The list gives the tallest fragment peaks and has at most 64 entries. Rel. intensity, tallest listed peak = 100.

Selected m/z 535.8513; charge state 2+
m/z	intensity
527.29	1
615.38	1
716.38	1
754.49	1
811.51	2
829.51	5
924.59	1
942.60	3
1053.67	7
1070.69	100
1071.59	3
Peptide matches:
1. KIK[hydroxyisobutyryl]QGLGLK, 0.40
Annotated peaks: 615.38 = y6 | 829.51 = y7 +K[hydroxyisobutyryl] | 942.60 = y8 +I | 754.49 = b6 | 811.51 = b7 +G | 924.59 = b8 +L | 1070.69 = precursor

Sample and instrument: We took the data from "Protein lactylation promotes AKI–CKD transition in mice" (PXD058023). Sample source (organism): Mus musculus. The proteins were cleaved with trypsin. MS instrument: timsTOF Pro. Peaks come from MaxQuant's processed lists, in which most multiply charged fragments are given as 1+.